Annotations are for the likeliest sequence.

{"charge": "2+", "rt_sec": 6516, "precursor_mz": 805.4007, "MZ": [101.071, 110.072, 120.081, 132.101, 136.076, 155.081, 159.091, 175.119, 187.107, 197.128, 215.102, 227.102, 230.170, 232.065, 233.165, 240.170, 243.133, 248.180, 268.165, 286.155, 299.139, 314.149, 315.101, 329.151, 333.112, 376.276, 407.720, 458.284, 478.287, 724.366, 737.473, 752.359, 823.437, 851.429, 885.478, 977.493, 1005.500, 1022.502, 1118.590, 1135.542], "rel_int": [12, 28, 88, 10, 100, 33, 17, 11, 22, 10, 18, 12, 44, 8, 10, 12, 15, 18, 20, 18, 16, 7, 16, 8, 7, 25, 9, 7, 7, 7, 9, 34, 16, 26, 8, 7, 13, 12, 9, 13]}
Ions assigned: {"y2": 329.151, "b2": 478.287, "b4": 752.359, "b5": 851.429, "b7": 1005.500, "b8": 1118.590, "a4": 724.366, "a5": 823.437, "internal PGI": 268.165, "immonium F": 120.081, "immonium Y": 136.076, "whole tag": 230.170}
Likeliest peptide: [TMT6plex]-FTC[Carbamidomethyl]NVPGIYYF
Confidence in the match: 99%
Modified residues: a TMT 6/10/11-plex tag on the N-terminus and carbamidomethylation on C3; Molecular formula: C75[13C]4H109N14[15N]O19S; Calculated mass: 1608.7849 Da; Error: +1.2 ppm; Backbone bonds with an ion: 6 of 10; Observed mass: 1608.787 Da; Cleavage: one end was not made by the enzyme; Order not fixed by the main ion series: F1-T2, C3-N4, P6-G7, Y10-F11

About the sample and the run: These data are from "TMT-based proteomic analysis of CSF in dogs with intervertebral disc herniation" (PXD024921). The sample was obtained from Canis lupus familiaris. Sample conditions: material: cerebrospinal fluid; multiplexed groups: intervertebral disc herniation and healthy control, with pooled internal standard. Digestion protease: trypsin. Which instrument? Q Exactive Plus.